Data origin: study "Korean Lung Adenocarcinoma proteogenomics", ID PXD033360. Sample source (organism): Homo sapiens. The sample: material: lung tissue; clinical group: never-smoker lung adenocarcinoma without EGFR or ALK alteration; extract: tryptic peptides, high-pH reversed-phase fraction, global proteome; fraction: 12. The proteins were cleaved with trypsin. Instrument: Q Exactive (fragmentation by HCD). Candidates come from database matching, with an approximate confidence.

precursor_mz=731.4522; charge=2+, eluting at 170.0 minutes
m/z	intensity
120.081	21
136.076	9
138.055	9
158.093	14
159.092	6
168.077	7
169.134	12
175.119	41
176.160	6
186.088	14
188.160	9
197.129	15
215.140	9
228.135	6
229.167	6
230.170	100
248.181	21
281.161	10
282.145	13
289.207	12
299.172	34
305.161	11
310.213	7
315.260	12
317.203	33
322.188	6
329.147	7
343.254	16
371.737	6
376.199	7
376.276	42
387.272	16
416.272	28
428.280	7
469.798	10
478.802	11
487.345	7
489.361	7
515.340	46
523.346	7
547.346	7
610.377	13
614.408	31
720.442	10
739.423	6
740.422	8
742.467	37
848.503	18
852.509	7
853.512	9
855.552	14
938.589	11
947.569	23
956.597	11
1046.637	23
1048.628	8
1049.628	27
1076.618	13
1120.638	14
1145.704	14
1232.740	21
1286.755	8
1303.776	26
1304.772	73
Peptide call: (tmt)-SVVVQLTLAFR
Estimated probability: 0.99
Runners-up: nothing close
Chemical formula: C65[13C]4H117N16[15N]O17
Calculated monoisotopic mass: 1460.8918 Da
Precursor mass error: -1.3 ppm
Explained intensity: 47%
Bond coverage: 9 of 10
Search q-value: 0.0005
Source protein: Mucin-1 (MUC1, P15941)
Protein positions: 1098-1108
Taxon: Homo sapiens
Observed mass: 1460.890 Da
Cleavage: one end was not made by the enzyme
Peaks accounted for:
230.170	tag ion
515.340	b3
175.119	y1
742.467	b5
317.203	b1
614.408	b4
416.272	b2
1046.637	y9
947.569	y8
120.081	immonium F
848.503	y7
1145.704	y10
158.093	y1-17
855.552	b6
289.207	a1
938.589	b7-18
305.161	y2-17
956.597	b7
720.442	y6
487.345	a3
376.199	y3-17
322.188	y2